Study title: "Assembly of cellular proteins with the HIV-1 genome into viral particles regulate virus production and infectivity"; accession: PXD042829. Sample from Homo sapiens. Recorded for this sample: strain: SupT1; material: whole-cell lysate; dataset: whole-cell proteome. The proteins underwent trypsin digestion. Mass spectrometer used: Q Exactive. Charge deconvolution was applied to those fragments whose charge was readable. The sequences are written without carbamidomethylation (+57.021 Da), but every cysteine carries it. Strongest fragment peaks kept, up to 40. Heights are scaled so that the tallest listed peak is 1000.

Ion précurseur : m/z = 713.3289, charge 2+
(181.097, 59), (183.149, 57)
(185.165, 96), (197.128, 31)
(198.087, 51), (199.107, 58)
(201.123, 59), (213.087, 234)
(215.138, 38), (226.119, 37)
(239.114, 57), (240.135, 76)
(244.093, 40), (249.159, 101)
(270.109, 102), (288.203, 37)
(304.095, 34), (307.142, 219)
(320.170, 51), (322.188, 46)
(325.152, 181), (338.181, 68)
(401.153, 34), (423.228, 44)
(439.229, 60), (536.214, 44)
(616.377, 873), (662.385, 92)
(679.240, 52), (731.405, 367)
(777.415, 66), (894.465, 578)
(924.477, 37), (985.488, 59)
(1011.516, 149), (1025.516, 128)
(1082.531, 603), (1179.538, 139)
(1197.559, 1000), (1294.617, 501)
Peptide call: MPN[Deamidated]GMYDGSALIR (prob. 99%)
Modified residues: deamidation on N3 | Chemical formula: C60H96N16O20S2 | Bonds covered: 8 of 12 | Protein match: Chromodomain-helicase-DNA-binding protein 4 (CHD4, Q14839) | Location: 1035-1047 | Neutral mass: 1424.643 Da | Residues the ladder does not order: G8-L11, I12-R13
Ions assigned: 288.20 y2, 616.38 y6, 731.41 y7, 894.47 y8, 1025.52 y9, 1082.53 y10, 1197.56 y11, 1294.62 y12, 401.15 b4, 439.23 y8-NH3^2+, 1179.54 y11-H2O, 213.09 int(PN[Deamidated]), 270.11 int(PN[Deamidated]G), 304.10 int(N[Deamidated]GM), 679.24 int(PN[Deamidated]GMYD)